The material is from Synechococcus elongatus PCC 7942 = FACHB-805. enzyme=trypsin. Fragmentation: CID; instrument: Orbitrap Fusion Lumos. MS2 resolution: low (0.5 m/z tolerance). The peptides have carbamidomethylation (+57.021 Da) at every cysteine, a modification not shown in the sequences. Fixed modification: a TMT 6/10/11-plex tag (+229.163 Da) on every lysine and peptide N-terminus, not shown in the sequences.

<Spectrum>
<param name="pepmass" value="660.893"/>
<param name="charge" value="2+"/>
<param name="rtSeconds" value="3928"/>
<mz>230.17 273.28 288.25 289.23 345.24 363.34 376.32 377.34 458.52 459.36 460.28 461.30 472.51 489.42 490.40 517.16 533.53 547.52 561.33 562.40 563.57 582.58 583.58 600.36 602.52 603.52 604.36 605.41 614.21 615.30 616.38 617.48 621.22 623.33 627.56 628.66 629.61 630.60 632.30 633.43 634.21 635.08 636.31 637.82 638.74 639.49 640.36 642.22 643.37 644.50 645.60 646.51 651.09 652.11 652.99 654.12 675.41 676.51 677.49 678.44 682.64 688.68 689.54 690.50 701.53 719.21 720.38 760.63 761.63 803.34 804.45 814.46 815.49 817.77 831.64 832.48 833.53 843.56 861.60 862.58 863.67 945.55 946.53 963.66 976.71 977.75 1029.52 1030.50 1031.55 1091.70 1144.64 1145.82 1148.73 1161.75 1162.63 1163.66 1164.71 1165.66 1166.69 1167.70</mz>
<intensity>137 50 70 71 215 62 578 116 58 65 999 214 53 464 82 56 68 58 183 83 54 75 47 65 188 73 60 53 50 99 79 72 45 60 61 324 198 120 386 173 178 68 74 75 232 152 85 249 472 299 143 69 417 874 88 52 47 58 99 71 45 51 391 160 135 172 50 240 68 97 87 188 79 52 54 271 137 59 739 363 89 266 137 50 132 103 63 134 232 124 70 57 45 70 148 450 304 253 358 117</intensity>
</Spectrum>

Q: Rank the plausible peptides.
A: DDTASILK 0.99

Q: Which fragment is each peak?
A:
345.24	b1
376.32	y1
377.34	y1 M+1
460.28	b2
461.30	b2 M+1
489.42	y2
490.40	y2 M+1
561.33	b3
562.40	b3 M+1
602.52	y3
603.52	y3 M+1
632.30	b4
633.43	b4 M+1
652.11	precursor-H2O 2+
689.54	y4
690.50	y4 M+1
760.63	y5
761.63	y5 M+1
814.46	b6-H2O
815.49	b6-H2O M+1
832.48	b6
833.53	b6 M+1
843.56	y6-H2O
861.60	y6
862.58	y6 M+1
945.55	b7
946.53	b7 M+1
976.71	y7
977.75	y7 M+1

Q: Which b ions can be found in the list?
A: b1, b2, b3, b4, b6 and b7.

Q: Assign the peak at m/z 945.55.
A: m/z 945.55 is assigned as b7, that is, the first 7 residues (DDTASIL), charge 1+.

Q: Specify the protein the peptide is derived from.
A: DUF3887 domain-containing protein (Synpcc7942_0593, Q31QP4), residues 59 to 66.

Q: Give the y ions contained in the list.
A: y1, y2, y3, y4, y5, y6 and y7.